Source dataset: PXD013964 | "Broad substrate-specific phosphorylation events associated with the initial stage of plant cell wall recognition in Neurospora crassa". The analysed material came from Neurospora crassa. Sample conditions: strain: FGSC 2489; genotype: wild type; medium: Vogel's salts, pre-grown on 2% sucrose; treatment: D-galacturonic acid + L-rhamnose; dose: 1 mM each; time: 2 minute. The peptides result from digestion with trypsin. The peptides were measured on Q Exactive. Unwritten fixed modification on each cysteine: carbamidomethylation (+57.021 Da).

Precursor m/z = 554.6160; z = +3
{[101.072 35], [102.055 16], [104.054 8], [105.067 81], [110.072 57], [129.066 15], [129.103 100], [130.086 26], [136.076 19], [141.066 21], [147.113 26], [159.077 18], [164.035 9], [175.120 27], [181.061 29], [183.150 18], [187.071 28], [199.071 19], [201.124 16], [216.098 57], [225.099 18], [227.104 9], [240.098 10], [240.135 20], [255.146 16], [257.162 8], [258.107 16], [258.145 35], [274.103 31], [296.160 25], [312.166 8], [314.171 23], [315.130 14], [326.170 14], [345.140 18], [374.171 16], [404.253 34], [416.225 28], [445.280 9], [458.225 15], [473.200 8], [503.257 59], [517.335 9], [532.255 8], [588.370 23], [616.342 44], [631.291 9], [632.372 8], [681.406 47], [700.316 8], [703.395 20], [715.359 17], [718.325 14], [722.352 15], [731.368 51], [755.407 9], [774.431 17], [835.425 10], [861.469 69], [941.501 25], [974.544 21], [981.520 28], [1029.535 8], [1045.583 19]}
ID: SQSGEQALSADALKEK, 99%
Mods: none | Molecular formula: C68H116N20O28 | Monoisotopic mass: 1660.8268 Da | Intensity explained: 40% | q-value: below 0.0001 | From protein: Iron-sulfur cluster biogenesis chaperone, mitochondrial (hsp70-5, Q7RVX2) | Organism: Neurospora crassa
What each peak is:
{[101.072 35] "imm(Q)", [102.055 16] "imm(E)", [104.054 8] "?", [105.067 81] "?", [110.072 57] "?", [129.066 15] "?", [129.103 100] "y1-H2O+", [130.086 26] "y1-NH3+", [136.076 19] "?", [141.066 21] "?", [147.113 26] "y1+", [159.077 18] "?", [164.035 9] "?", [175.120 27] "?", [181.061 29] "?", [183.150 18] "?", [187.071 28] "?", [199.071 19] "b2-NH3+", [201.124 16] "?", [216.098 57] "b2+", [225.099 18] "?", [227.104 9] "?", [240.098 10] "?", [240.135 20] "?", [255.146 16] "?", [257.162 8] "?", [258.107 16] "internal ADA", [258.145 35] "y2-H2O+", [274.103 31] "internal SGE", [296.160 25] "?", [312.166 8] "?", [314.171 23] "?", [315.130 14] "internal GEQ", [326.170 14] "?", [345.140 18] "internal SADA", [374.171 16] "?", [404.253 34] "y3+", [416.225 28] "?", [445.280 9] "?", [458.225 15] "?", [473.200 8] "?", [503.257 59] "?", [517.335 9] "y4+", [532.255 8] "?", [588.370 23] "y5+", [616.342 44] "?", [631.291 9] "?", [632.372 8] "?", [681.406 47] "?", [700.316 8] "?", [703.395 20] "y6+", [715.359 17] "y14-NH3++", [718.325 14] "?", [722.352 15] "?", [731.368 51] "?", [755.407 9] "?", [774.431 17] "y7+", [835.425 10] "?", [861.469 69] "y8+", [941.501 25] "?", [974.544 21] "y9+", [981.520 28] "?", [1029.535 8] "?", [1045.583 19] "y10+"}